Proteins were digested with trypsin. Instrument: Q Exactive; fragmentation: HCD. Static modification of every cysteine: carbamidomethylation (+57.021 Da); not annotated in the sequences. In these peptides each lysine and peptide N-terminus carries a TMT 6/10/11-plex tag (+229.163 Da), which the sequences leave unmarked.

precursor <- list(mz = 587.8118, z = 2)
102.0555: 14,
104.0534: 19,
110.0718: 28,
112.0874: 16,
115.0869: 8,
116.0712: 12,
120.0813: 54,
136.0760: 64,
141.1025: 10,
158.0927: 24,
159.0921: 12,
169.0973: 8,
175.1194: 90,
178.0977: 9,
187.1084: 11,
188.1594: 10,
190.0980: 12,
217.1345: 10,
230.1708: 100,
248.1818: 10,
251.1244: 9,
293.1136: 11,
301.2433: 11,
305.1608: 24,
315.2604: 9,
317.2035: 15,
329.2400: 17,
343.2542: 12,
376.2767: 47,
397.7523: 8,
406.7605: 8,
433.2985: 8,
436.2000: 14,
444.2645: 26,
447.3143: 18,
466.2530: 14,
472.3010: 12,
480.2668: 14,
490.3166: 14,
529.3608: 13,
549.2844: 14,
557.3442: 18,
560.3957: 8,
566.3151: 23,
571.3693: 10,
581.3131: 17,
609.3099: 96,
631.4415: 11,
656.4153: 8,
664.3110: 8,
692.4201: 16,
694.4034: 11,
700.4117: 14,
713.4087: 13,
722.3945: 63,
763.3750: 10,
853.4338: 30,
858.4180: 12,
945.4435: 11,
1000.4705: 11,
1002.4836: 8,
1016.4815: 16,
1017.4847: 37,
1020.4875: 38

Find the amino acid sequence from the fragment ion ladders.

Precursor m/z = 587.8118, charge = 2+, neutral mass = 1173.609 Da.

y ladder as read from the C-terminus, with water plus a proton (19.018) as the base:
y1 175.1194: +156.1016 = R
y 566.3151: +391.1957 = a gap of unknown composition
y 858.4180: +292.1029 = a mass that would fit E + Y
From the end of the y ladder to the whole peptide (MH+): 316.20 = S with the terminal +229.16

The b series goes from the N-terminus, and its starting value is a proton (1.007):
b1 317.2035: +316.1962 = S with the terminal +229.16
b2 480.2668: +163.0633 = Y
b3 609.3099: +129.0431 = E
b4 722.3945: +113.0846 = L/I
b5 853.4338: +131.0393 = M
From the final b ion to the full peptide (MH+, water subtracted): 303.17 = a mass that would fit F + R

The complement of y 175.1194 lies 147.07 from b 853.4338: F

Answer: the peptide is SYEIMFR, with calculated mass 1173.606 Da. The mass differences alone cannot distinguish L from I.

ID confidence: 0.99
Assigned peaks:
y1+ +R 175.12
y4+ +IMF 566.32
y6+ +YE 858.42
b1+ +S 317.20
b2+ +Y 480.27
b3+ +E 609.31
b4+ +I 722.39
b5+ +M 853.43
y1-NH3+ 158.09
y2-NH3+ 305.16
y3-NH3+ 436.20
y4-NH3+ 549.28
a3+ 581.31
a4+ 694.40
internal YE 293.11
imm. E 102.06
imm. M 104.05
imm. R-NH3 112.09
imm. F 120.08
imm. Y 136.08
whole tag 230.17